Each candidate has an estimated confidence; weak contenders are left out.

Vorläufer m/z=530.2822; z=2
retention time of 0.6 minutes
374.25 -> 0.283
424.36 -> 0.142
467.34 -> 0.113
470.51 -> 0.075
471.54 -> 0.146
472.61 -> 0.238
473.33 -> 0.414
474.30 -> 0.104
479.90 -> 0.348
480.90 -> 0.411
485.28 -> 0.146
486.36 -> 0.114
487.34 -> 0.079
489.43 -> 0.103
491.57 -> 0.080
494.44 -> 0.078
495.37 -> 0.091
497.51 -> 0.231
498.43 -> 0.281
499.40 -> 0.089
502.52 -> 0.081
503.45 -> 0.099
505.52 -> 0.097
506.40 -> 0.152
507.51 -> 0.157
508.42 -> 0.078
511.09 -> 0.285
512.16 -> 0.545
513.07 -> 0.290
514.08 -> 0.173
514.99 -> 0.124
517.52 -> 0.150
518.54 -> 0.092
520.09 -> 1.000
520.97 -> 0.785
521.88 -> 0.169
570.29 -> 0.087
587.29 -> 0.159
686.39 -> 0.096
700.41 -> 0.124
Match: VP[+15.9949]M[+15.9949]NIVAQR
Match confidence: probable
Formula: C44H78N14O14S; Calculated mass: 1058.5543 Da; Precursor mass error: -4.2 ppm; Cleavages seen: 4 of 8; Precursor neutral mass: 1058.550 Da; Order not fixed by the main ion series: P2-M3, N4-I5, A7-R9
Identified fragments: y3 374.25 | y4 473.33 | y8(2+) 480.90 | b5-NH3 570.29 | b5 587.29 | b6 686.39 | y6 700.41

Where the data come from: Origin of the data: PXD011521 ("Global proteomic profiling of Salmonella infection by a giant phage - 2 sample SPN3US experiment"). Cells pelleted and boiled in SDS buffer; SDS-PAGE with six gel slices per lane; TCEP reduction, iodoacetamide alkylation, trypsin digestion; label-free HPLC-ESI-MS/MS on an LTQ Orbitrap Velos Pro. Proteins were subjected to digestion with trypsin. Spectra from LTQ Orbitrap Velos. Fragment m/z values are accurate only to about 0.5.